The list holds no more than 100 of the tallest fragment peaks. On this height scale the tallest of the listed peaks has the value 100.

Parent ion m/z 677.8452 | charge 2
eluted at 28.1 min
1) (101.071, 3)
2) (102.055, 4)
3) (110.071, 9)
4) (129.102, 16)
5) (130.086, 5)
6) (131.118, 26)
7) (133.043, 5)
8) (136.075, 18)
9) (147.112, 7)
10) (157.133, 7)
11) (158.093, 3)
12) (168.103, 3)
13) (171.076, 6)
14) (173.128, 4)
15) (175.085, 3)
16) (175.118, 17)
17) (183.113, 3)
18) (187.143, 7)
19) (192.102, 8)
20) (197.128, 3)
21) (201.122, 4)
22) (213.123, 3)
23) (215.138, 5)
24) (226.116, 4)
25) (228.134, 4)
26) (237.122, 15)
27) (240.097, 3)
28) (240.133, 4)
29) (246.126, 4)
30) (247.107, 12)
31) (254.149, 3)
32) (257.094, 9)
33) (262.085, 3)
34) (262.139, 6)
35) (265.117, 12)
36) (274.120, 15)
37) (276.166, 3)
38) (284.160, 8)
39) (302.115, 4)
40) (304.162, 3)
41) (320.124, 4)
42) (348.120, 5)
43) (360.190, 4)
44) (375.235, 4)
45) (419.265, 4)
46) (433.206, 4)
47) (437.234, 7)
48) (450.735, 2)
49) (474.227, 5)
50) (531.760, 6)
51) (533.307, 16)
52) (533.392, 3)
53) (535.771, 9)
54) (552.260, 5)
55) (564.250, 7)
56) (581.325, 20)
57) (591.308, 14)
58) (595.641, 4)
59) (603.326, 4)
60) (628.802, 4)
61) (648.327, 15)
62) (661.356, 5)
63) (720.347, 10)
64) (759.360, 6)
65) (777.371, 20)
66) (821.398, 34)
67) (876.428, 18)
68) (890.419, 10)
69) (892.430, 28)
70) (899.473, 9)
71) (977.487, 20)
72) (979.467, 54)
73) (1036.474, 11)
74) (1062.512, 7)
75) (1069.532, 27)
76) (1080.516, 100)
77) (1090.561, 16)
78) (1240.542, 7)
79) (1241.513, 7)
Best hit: YTLTVEN(deam)NSGKK - 95%
Chemical formula: C58H95N15O22
Theoretical neutral mass: 1353.6776 Da
Precursor mass error: -1.3 ppm
Bond coverage: 8 of 11
From protein: Titin (Ttn, A2ASS6)
Residues: 30215-30226
Species: Mus musculus
Measured neutral mass: 1353.676 Da
Order not fixed by the main ion series: Y1-T2, S9-K11
What each peak is: [(102.06, "immonium E"), (129.10, "y1-H2O"), (130.09, "y1-NH3"), (136.08, "immonium Y"), (147.11, "y1"), (237.12, "a2"), (247.11, "b2-H2O"), (265.12, "b2"), (360.19, "b3-H2O"), (419.27, "y4"), (533.31, "y5"), (648.33, "y6"), (759.36, "y7-H2O"), (777.37, "y7"), (876.43, "y8"), (977.49, "y9"), (1090.56, "y10")]

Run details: The sample comes from Mus musculus. Experimental condition: material: heart. Digestion: trypsin. Mass spectrometer: Q Exactive.